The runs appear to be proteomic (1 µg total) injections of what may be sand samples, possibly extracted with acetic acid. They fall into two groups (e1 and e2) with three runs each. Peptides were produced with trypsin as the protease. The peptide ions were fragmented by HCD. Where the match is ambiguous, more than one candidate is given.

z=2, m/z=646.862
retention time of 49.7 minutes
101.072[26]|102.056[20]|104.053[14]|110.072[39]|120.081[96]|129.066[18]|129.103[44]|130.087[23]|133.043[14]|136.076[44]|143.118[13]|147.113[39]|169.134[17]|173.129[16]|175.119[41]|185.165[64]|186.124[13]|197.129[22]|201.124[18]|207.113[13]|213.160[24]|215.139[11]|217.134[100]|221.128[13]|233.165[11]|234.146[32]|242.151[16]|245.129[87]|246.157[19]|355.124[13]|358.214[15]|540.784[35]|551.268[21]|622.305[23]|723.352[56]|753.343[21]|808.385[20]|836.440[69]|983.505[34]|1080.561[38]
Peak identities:
y1: 147.11
y2: 234.15
y5: 551.27
y6: 622.31
y7: 723.35
y8: 836.44
y9: 983.51
y10: 1080.56
y10^2+: 540.78
b2: 213.16
y1-H2O: 129.10
y1-NH3: 130.09
a2: 185.17
internal LT-H2O: 197.13
internal LT: 215.14
internal PF-CO: 217.13
internal PF: 245.13
internal LPF: 358.21
immonium E: 102.06
immonium F: 120.08
Proposed sequence: VLPFLTASTESK
How sure: very high
Formula: C59H97N13O19 | Share of listed intensity explained: 68% | Bond coverage: 8 of 11 | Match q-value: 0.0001 | Measured neutral mass: 1291.709 Da